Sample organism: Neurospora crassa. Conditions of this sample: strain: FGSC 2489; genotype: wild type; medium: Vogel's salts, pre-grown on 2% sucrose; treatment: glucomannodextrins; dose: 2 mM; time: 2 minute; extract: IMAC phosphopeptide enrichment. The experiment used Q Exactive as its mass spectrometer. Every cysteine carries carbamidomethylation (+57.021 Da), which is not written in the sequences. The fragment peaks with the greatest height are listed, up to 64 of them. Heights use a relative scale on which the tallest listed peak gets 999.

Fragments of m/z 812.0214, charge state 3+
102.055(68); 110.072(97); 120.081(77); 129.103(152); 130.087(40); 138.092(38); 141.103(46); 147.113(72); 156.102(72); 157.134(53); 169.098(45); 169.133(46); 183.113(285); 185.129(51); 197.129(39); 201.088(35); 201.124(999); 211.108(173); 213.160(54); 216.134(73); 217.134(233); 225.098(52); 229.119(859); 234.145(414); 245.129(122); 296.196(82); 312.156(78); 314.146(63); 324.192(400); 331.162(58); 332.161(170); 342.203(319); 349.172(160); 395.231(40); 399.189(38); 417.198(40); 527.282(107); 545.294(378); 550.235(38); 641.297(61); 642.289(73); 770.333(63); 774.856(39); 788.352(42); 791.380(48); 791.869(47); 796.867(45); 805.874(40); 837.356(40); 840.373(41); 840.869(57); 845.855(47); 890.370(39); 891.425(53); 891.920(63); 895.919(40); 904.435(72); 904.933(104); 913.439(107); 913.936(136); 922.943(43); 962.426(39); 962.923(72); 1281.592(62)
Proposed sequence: EVLAPFSMS[Phospho]HTNGRTT[Phospho]PVDSK
Probability: 45%
Runners-up: EVLAPFSMS[Phospho]HT[Phospho]NGRTTPVDSK (confidence 10%); EVLAPFSMS[Phospho]HTNGRT[Phospho]TPVDSK (confidence 10%); EVLAPFS[Phospho]MSHTNGRTT[Phospho]PVDSK (confidence 10%)
The peaks do not settle the modification site.
Measured neutral mass: 2433.042 Da
Peak assignments, taking the likeliest candidate:
a1 102.06
imm(H) 110.07
imm(F) 120.08
y1-H2O 129.10
y1-NH3 130.09
internal AP-CO 141.10
y1 147.11
internal LA-CO 157.13
internal AP 169.10
internal PV-CO 169.13
internal LA 185.13
internal PV 197.13
a2 201.12
b2-H2O 211.11
internal VL 213.16
y2-H2O 216.13
internal PF-CO 217.13
b2 229.12
y2 234.15
internal PF 245.13
internal PVD 312.16
internal PFS-H2O 314.15
b3-H2O 324.19
y3-H2O 331.16
internal PFS 332.16
b3 342.20
y3 349.17
b4-H2O 395.23
internal PVDS 399.19
y5-H2O 527.28
y5 545.29
y15-H3PO4++ 840.37
y15-H3PO4++ isotope 840.87
y17-H3PO4++ 962.43
y17-H3PO4++ isotope 962.92